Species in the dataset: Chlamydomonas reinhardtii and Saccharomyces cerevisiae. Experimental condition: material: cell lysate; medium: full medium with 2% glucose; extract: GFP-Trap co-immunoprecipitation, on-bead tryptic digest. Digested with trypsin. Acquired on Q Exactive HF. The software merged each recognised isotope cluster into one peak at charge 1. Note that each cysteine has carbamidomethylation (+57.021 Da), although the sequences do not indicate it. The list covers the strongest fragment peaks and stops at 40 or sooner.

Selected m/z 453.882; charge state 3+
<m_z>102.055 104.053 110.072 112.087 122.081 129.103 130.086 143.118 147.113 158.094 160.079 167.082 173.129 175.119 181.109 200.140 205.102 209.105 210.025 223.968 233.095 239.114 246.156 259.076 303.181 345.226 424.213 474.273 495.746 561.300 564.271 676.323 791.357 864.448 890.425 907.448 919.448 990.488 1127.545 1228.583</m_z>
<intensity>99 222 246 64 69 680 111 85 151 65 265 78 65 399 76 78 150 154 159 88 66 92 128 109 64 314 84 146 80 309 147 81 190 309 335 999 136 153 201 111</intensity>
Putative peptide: MTHAKDDSEVAR (0.99)
Modified residues: none; Calculated monoisotopic mass: 1358.6249 Da; Explained intensity: 50%; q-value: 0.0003; Protein: External NADH-ubiquinone oxidoreductase 1, mitochondrial (NDE1, P40215); Location: 463-474; Protein's organism: Saccharomyces cerevisiae; Neutral mass: 1358.624 Da; Order not shown by the fragments: none
Fragment matches: 102.055 imm. E, 104.053 imm. M, 110.072 imm. H, 112.087 imm. R-NH3, 158.094 y1-NH3, 175.119 y1, 181.109 internal HA-CO, 200.140 internal AK, 205.102 a2, 209.105 internal HA, 233.095 b2, 239.114 internal TH, 246.156 y2, 345.226 y3, 474.273 y4, 495.746 y9^2, 561.300 y5, 564.271 y10^2, 676.323 y6, 791.357 y7, 919.448 y8, 990.488 y9, 1127.545 y10, 1228.583 y11